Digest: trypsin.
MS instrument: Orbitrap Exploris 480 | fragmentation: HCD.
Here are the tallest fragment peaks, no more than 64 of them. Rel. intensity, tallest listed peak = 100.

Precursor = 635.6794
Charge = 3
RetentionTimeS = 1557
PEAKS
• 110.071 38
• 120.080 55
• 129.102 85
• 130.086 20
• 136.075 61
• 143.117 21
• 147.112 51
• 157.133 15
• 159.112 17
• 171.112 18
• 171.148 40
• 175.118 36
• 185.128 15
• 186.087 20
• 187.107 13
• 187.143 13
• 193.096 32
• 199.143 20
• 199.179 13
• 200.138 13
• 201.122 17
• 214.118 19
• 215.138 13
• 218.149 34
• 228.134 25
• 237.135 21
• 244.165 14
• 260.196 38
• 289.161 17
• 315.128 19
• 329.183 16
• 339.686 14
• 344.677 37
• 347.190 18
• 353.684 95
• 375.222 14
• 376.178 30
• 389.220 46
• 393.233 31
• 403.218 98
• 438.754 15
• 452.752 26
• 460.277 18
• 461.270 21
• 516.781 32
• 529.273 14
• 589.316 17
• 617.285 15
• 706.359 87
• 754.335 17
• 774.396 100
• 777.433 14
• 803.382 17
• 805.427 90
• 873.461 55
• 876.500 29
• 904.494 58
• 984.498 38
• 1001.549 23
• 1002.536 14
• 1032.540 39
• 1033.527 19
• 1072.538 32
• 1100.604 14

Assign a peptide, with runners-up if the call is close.
VRHPSEVVQVGQELEAK (0.99)

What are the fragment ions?
y1 +K at 147.112; y2 +A at 218.149; y3 +E at 347.190; y4 +L at 460.277; y5 +E at 589.316; y7 +GQ at 774.396; y8 +V at 873.461; b3 +VRH at 393.233; b5++ +PS at 289.161; b6 +E at 706.359; b6++ at 353.684; b7 +V at 805.427; b7++ at 403.218; b8 +V at 904.494; b8++ at 452.752; b9++ +Q at 516.781; y1-H2O at 129.102; y1-NH3 at 130.086; y2-H2O at 200.138; y2-NH3 at 201.122; y3-H2O at 329.183; y9-NH3 at 984.498; b2-NH3++ at 120.080; b3-H2O at 375.222; b4-NH3++ at 237.135; b6-H2O++ at 344.677; a7 at 777.433; a8 at 876.500; int VV-CO at 171.148; int GQ at 186.087; int VV at 199.143; int VQ at 228.134; int GQE at 315.128; immonium H at 110.071

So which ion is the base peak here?
Ion y7 is the peak at m/z 774.396: the last 7 residues (GQELEAK), charge 1+.

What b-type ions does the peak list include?
b3, b5, b6, b7, b8 and b9.

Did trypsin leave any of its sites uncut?
n = 1; after R2.

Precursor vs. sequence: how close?
Taking 635.6778 as the calculated m/z, the error equals +2.5 ppm.